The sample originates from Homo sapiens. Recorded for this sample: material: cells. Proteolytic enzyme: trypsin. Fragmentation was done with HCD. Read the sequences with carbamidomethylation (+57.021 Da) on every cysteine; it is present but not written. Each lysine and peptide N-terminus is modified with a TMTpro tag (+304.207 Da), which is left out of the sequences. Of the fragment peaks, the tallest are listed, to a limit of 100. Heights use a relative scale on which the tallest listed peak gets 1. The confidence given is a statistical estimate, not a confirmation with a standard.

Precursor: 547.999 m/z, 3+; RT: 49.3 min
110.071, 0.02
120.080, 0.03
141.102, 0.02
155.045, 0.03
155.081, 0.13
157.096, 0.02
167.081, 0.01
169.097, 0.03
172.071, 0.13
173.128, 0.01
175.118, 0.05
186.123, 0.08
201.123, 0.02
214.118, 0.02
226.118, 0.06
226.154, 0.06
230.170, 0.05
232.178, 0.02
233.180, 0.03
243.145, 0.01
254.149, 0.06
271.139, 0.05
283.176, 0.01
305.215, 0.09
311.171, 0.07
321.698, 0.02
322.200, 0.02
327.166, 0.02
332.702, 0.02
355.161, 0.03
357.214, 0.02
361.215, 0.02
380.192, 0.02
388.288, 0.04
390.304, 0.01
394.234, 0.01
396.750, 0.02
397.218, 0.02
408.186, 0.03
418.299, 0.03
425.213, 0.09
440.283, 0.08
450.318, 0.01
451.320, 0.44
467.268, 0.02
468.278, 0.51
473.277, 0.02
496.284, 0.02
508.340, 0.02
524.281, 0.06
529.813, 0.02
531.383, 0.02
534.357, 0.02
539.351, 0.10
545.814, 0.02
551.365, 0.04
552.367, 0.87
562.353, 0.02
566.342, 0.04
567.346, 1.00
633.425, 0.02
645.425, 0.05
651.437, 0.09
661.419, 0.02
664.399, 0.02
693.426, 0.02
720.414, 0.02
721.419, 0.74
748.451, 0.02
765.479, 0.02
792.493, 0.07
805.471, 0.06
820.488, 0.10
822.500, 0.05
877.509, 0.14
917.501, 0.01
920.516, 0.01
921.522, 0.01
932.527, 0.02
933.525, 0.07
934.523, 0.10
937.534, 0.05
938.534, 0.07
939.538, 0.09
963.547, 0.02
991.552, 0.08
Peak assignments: PG internal at 155.08 | GV internal at 157.10 | GN internal at 172.07 | VT-CO internal at 173.13 | NV-CO internal at 186.12 | VT internal at 201.12 | NV internal at 214.12 | VPG internal at 254.15 | VGN internal at 271.14 | tag ion at 305.22 | PGVG internal at 311.17 | PGVGN internal at 425.21 | a1 at 440.28 | y1 at 451.32 | b1 at 468.28 | PGVGNV internal at 524.28 | y8-NH3 2+ at 529.81 | y2-H2O at 534.36 | a2 at 539.35 | y2 at 552.37 | b2 at 567.35 | y3-H2O at 633.43 | y3 at 651.44 | b3 at 664.40 | a4 at 693.43 | b4 at 721.42 | y4-NH3 at 748.45 | y4 at 765.48 | a5 at 792.49 | y5-NH3 at 805.47 | b5 at 820.49 | y5 at 822.50 | b6 at 877.51 | b7 at 991.55
Match: YVPGVGNVTK
Probability: 0.99
PTMs: only the fixed ones
Calculated mass: 1640.9747 Da
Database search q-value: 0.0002
Taxon: Homo sapiens